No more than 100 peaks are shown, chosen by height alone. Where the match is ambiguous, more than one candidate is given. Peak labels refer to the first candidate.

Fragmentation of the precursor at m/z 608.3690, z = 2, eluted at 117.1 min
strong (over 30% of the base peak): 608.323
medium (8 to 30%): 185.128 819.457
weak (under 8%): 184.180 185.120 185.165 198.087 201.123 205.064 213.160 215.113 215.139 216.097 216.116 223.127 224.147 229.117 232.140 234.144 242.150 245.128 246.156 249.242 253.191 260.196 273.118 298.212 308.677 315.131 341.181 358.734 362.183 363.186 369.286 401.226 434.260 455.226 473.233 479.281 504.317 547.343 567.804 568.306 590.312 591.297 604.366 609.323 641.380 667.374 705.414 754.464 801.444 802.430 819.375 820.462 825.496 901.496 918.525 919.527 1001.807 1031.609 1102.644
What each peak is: y(2) 234.144 | y(4) 434.260 | y(5) 547.343 | y(6) 604.366 | y(7) 705.414 | y(8) 819.457 | y(9) 918.525 | y(10) 1031.609 | y(11) 1102.644 | b(2) 185.128 | b(3) 298.212 | y(8)-H2O 801.444 | y(8)-NH3 802.430 | y(8)-H2O(2+) 401.226 | y(9)-NH3 901.496 | int LV-CO 185.165 | int NT-H2O 198.087 | int IS 201.123 | int LV 213.160 | int NT 216.097 | int NTG 273.118 | y(8) isotope 820.462 | y(9) isotope 919.527
Peptide: LALVNTGISISK
How sure: near certain, 99%
Matched intensity: 35%
Bonds covered: 9 of 11
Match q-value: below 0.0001
Protein: Uncharacterized protein (CT0984, Q8KDR1)
Species: Chlorobaculum tepidum
Neutral mass: 1214.723 Da
Stretches of unproven order: S9-I10, S11-K12

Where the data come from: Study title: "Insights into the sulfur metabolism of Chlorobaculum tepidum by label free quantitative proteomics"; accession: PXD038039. Taxon: Chlorobaculum tepidum TLS. Conditions of this sample: material: whole cell lysate; time: 40 hours post incubation. Proteins were digested with trypsin. Fragmentation: HCD.